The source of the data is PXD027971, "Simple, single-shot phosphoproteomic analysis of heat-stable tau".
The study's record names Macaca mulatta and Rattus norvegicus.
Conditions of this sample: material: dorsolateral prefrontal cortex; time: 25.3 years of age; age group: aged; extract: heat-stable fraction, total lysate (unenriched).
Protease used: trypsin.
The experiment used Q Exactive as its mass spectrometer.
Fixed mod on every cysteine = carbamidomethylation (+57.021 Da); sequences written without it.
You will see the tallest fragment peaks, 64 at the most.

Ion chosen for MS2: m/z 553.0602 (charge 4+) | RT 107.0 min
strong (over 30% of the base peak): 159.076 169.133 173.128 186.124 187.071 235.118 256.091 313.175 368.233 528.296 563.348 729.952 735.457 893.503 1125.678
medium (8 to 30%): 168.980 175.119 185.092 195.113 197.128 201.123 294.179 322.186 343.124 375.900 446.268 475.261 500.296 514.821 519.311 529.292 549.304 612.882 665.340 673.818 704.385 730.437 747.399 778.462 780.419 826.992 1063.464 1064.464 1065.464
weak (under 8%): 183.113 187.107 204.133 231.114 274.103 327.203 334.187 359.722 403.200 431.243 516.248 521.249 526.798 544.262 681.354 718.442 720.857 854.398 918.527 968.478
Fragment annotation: 175.12 is y1; 735.46 is y6; 368.23 is y6^2+; 514.82 is y9^2+; 1125.68 is y10; 563.35 is y10^2+; 375.90 is y10^3+; 612.88 is y11^2+; 778.46 is y14^2+; 519.31 is y14^3+; 826.99 is y15^2+; 187.07 is b2; 274.10 is b3; 718.44 is y6-NH3; 359.72 is y6-NH3^2+; 256.09 is b3-H2O; 343.12 is b4-H2O; 159.08 is a2; 169.13 is internal PV-CO; 185.09 is internal SP; 195.11 is internal PP; 197.13 is internal PV; 235.12 is internal PH; 294.18 is internal PVP; 334.19 is internal PHV; 528.30 is internal PPPHV
Matches:
1) DASSPVPPPHVPPPVPPLRPR (near certain, 99%)
Modifications: none; Molecular formula: C102H161N29O26; Theoretical neutral mass: 2208.2168 Da; Explained intensity: 58%; Bonds covered: 9 of 20; Neutral mass: 2208.212 Da